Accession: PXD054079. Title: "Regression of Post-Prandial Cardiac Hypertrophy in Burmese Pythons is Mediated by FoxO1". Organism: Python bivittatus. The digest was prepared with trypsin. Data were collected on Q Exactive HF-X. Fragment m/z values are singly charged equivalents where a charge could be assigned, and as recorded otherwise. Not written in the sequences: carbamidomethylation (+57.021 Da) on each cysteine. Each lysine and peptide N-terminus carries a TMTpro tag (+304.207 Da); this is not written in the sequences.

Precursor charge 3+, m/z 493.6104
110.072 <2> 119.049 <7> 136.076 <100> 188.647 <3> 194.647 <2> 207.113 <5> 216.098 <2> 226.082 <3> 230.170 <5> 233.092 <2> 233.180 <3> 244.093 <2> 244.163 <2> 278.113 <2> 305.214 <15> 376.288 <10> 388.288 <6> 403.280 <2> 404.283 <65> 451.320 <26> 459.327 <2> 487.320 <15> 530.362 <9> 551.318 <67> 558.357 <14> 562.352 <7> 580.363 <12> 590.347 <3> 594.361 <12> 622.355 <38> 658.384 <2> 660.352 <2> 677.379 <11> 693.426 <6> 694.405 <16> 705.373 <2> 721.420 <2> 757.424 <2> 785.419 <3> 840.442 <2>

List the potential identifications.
{"VM[Oxidation]AYNEK": "99%"}

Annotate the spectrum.
451.320 = y1, 580.363 = y2, 694.405 = y3, 404.283 = b1, 551.318 = b2, 622.355 = b3, 785.419 = b4, 562.352 = y2-H2O, 677.379 = y3-NH3, 840.442 = y4-NH3, 487.320 = b2-CH4SO, 558.357 = b3-CH4SO, 721.420 = b4-CH4SO, 376.288 = a1, 594.361 = a3, 757.424 = a4, 216.098 = internal NE-CO, 226.082 = internal NE-H2O, 244.093 = internal NE, 278.113 = internal YN, 136.076 = imm Y, 305.214 = cleaved tag

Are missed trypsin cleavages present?
No, none.

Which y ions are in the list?
y1, y2 and y3.

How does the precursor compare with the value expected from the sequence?
Computed m/z 493.6105, giving -0.2 ppm error.